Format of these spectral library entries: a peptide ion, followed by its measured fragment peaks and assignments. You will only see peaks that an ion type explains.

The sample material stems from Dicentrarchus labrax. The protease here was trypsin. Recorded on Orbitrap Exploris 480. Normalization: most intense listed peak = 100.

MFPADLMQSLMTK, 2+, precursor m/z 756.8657
{120.081, 37}[imm(F)] {129.102, 35}[y1-18] {130.086, 9}[y1-17] {141.102, 39}[PA-28 internal] {147.113, 17}[y1] {169.097, 32}[PA internal]
{201.123, 8}[SL internal] {230.150, 9}[y2-18] {248.161, 21}[y2] {251.121, 100}[a2] {279.116, 17}[b2] {284.124, 52}[PAD internal]
{379.200, 14}[y3] {397.209, 20}[PADL internal] {492.287, 6}[y4] {528.248, 9}[PADLM internal] {579.318, 23}[y5] {608.808, 5}[y11-18^2+]
{609.315, 7}[y11-18^2+ isotope] {617.813, 48}[y11^2+] {689.365, 4}[y6-18] {690.351, 9}[y6-17] {707.376, 24}[y6] {838.416, 44}[y7]
{951.502, 21}[y8] {1066.527, 48}[y9] {1137.566, 39}[y10] {1234.619, 55}[y11]
P(correct): 99%

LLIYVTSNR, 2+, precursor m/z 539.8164
{136.076, 14}[imm(Y)] {158.092, 3}[y1-17] {175.119, 29}[y1] {199.180, 75}[a2] {201.124, 3}[VT internal] {227.175, 72}[b2]
{249.159, 18}[IY-28 internal] {272.136, 4}[y2-17] {277.154, 11}[IY internal] {340.259, 10}[b3] {376.194, 4}[y3] {460.217, 4}[y4-17]
{477.241, 33}[y4] {576.311, 49}[y5] {739.374, 100}[y6] {835.436, 3}[y7-17] {852.458, 69}[y7] {965.541, 8}[y8]
P(correct): 99%

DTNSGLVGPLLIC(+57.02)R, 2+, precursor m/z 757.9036
{143.118, 5}[GL-28 internal] {155.082, 4}[GP internal] {171.113, 4}[GL internal] {175.120, 13}[y1] {183.149, 6}[PL-28 internal] {184.073, 4}[NS-18 internal]
{185.165, 4}[LV-28 internal] {189.087, 6}[a2] {199.071, 6}[b2-18] {202.082, 7}[NS internal] {211.144, 4}[PL internal] {213.160, 4}[LV internal]
{216.098, 8}[TN internal] {217.082, 7}[b2] {240.136, 5}[SGL-18 internal] {258.146, 6}[SGL internal] {259.104, 6}[NSG internal] {313.113, 6}[b3-18]
{331.125, 5}[b3] {335.150, 7}[y2] {372.189, 4}[NSGL internal] {418.158, 4}[b4] {448.234, 8}[y3] {457.164, 6}[b5-18]
{458.154, 4}[b5-17] {475.177, 5}[b5] {560.268, 5}[a6] {561.322, 4}[y4] {570.250, 7}[b6-18] {571.240, 8}[b6-17]
{588.263, 9}[b6] {670.304, 4}[b7-17] {771.456, 25}[y6] {811.448, 4}[y7-17] {828.477, 100}[y7] {927.546, 57}[y8]
{1040.634, 11}[y9] {1097.651, 21}[y10] {1184.687, 12}[y11]
P(correct): 99%

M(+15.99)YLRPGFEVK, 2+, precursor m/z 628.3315
{120.081, 37}[imm(F)] {129.102, 100}[y1-18] {130.086, 59}[y1-17] {136.076, 14}[imm(Y)] {147.113, 93}[y1] {228.171, 8}[y2-18]
{246.181, 58}[y2] {247.109, 6}[b2-64] {283.110, 17}[a2] {311.105, 9}[b2] {424.191, 6}[b3] {431.192, 9}[PGFE internal]
{505.743, 12}[b8^2+] {580.291, 13}[b4] {596.331, 93}[p-64^2+] {676.368, 16}[y6] {817.435, 7}[b7-64] {832.468, 9}[y7]
{881.434, 11}[b7] {945.555, 17}[y8] {946.478, 65}[b8-64] {982.483, 12}[a8] {1010.477, 75}[b8] {1045.544, 20}[b9-64]
{1081.547, 12}[a9] {1108.617, 6}[y9] {1109.551, 21}[b9]
P(correct): 99%

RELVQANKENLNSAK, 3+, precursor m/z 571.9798
{129.102, 100}[y1-18] {130.086, 22}[y1-17] {147.113, 36}[y1] {218.150, 11}[y2] {228.135, 6}[VQ internal] {286.151, 5}[b2]
{305.183, 11}[y3] {313.685, 8}[b5^2+] {399.235, 17}[b3] {419.227, 10}[y4] {452.250, 10}[y8^2+] {470.311, 7}[a4]
{498.304, 42}[b4] {509.274, 5}[y9^2+] {526.285, 13}[b9-17^2+] {532.312, 7}[y5] {534.799, 9}[b9^2+] {565.978, 8}[p-18^3+]
{566.306, 50}[p-17^3+] {591.817, 7}[b10^2+] {626.363, 39}[b5] {646.354, 22}[y6] {648.361, 8}[b11^2+] {669.406, 11}[a6]
{697.401, 26}[b6] {740.382, 8}[b13-17^2+] {757.391, 8}[y7-18] {775.396, 41}[y7] {811.443, 30}[b7] {903.491, 15}[y8]
{1017.539, 8}[y9] {1088.566, 6}[y10]
P(correct): 99%